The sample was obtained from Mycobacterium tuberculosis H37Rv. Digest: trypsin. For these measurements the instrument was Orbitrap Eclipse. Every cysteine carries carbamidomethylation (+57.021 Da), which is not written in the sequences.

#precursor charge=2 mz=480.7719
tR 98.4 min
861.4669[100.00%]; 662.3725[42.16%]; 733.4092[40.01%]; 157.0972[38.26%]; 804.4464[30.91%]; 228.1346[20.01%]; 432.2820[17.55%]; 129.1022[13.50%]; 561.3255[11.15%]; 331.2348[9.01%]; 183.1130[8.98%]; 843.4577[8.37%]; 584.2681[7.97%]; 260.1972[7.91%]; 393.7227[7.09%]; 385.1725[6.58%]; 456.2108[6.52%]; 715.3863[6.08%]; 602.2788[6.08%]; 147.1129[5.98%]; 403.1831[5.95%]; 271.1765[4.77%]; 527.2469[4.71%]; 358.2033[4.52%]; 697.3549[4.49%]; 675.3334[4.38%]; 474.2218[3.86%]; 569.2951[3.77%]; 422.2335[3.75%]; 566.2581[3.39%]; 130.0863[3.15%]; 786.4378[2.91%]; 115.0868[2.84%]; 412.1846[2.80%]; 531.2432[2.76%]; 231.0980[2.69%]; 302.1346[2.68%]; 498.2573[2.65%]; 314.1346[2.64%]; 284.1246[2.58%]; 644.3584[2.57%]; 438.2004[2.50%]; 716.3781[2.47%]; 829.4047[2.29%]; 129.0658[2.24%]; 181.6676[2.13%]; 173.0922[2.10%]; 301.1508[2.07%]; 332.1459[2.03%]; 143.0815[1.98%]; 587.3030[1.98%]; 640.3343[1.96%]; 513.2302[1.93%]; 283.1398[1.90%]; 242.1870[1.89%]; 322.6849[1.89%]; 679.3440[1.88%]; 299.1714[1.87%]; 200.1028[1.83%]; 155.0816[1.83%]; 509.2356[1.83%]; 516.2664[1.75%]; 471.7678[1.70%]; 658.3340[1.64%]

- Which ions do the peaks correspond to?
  [(147.1129, "y1 +K"), (260.1972, "y2 +L"), (331.2348, "y3 +A"), (432.2820, "y4 +T"), (561.3255, "y5 +E"), (662.3725, "y6 +T"), (733.4092, "y7 +A"), (804.4464, "y8 +A"), (861.4669, "y9 +G"), (157.0972, "b2 +VG"), (228.1346, "b3 +A"), (299.1714, "b4 +A"), (130.0863, "y1-NH3"), (242.1870, "y2-H2O"), (644.3584, "y6-H2O"), (322.6849, "y6-H2O++"), (716.3781, "y7-NH3"), (358.2033, "y7-H2O++"), (786.4378, "y8-H2O"), (393.7227, "y8-H2O++"), (843.4577, "y9-H2O"), (422.2335, "y9-H2O++"), (129.1022, "a2"), (271.1765, "a4"), (471.7678, "parent-H2O++"), (115.0868, "int(AA-CO)"), (129.0658, "int(GA)"), (143.0815, "int(AA)"), (155.0816, "int(AT-H2O)"), (173.0922, "int(AT)"), (200.1028, "int(GAA)"), (231.0980, "int(TE)"), (284.1246, "int(ATE-H2O)"), (301.1508, "int(GAAT)"), (302.1346, "int(ATE)"), (314.1346, "int(TET-H2O)"), (332.1459, "int(TET)"), (403.1831, "int(ATET)")]

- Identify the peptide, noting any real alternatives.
  VGAATETALK
Probability correct: 99%
Alternatives: none

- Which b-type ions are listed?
  b2, b3 and b4.